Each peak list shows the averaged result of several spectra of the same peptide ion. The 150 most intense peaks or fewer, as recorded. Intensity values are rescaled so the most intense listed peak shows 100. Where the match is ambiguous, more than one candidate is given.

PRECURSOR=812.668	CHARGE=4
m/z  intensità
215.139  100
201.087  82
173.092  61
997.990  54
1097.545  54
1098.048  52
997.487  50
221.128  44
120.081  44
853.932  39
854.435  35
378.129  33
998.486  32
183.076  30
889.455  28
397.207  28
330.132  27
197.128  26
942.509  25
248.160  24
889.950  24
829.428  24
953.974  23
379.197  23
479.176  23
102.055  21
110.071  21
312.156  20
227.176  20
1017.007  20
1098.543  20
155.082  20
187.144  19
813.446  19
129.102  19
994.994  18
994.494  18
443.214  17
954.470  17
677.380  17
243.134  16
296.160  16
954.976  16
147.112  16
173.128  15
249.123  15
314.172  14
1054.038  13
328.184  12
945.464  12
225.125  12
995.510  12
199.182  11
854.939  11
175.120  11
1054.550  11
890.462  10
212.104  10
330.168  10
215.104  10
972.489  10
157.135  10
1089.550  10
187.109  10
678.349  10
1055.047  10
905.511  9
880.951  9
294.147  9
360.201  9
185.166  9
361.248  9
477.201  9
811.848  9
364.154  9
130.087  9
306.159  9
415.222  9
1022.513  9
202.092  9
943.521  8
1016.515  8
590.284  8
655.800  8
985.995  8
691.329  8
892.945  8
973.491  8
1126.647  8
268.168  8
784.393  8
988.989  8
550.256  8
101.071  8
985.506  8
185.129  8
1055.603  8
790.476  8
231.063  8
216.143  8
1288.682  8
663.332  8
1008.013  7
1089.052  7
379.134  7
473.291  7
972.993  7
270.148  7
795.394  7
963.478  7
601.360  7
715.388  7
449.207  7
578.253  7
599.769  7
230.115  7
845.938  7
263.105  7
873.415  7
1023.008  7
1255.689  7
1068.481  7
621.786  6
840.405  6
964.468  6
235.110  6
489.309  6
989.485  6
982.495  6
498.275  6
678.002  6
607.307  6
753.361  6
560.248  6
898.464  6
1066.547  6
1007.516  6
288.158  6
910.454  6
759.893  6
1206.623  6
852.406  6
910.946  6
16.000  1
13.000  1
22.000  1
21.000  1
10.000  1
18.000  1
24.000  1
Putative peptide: EALTFDDVLLVPAHSTVLPNTADLSTQLTK + a potassium ion in place of a proton (+37.956 Da) (site open) (good)
Protein: Inosine-5'-monophosphate dehydrogenase (guaB, P0ADG7); Protein positions: 7-36
Identified fragments: 101.07 Imm-Q | 102.06 a1 | 110.07 Imm-H | 120.08 Imm-F | 129.10 y1-H2O | 130.09 y1-NH3 | 147.11 y1 | 173.09 a2 | 183.08 b2-H2O | 201.09 b2 | 202.09 b2+i | 248.16 y2 | 268.17 internal-VPA | 270.15 internal-STV-H2O | 288.16 internal-STV | 296.16 b3-H2O | 306.16 internal-PAH | 314.17 b3 | 361.25 y3 | 364.15 internal-TFD | 397.21 b4-H2O | 415.22 b4 | 489.31 y4 | 677.38 y6 | 790.48 y7 | 905.51 y8 | 988.99 y19-NH3^2 | 989.49 y19-NH3^2+i | 1016.52 y28^3 | 1288.68 y12

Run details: Sample from Escherichia coli. Precursors were fragmented using HCD.